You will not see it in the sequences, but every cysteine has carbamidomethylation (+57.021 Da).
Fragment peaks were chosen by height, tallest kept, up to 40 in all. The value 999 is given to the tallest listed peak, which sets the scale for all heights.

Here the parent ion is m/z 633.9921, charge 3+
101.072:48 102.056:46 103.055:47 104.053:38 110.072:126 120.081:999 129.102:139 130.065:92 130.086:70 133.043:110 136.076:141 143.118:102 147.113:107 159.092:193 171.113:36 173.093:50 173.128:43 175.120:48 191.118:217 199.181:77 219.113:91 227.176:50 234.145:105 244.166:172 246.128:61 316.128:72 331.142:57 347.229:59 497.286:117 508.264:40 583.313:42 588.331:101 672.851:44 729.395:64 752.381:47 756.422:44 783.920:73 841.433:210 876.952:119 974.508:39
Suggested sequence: FADSFDRGTLSGWILSK [90%]
Calculated monoisotopic mass: 1898.9527 Da
Mass error: +1.0 ppm
Intensity explained: 61%
Measured neutral mass: 1898.954 Da
Stretches of unproven order: S4-I14
Fragment ions: F immonium 120.081, y1-H2O 129.102, y1-NH3 130.086, y1 147.113, W immonium 159.092, a2 191.118, internal-IL-CO 199.181, b2 219.113, internal-IL 227.176, y2 234.145, b3-H2O 316.128, internal-SGW 331.142, y3 347.229, y14++ 783.920, y15++ 841.433, y16++ 876.952

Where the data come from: Sample organism: Homo sapiens. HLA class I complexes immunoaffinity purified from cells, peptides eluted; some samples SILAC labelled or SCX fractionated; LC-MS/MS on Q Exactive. Experimental condition: material: cells; extract: HLA class I bound peptides (immunoprecipitation); fraction: SCX fraction 3. The spectra were recorded with HCD fragmentation.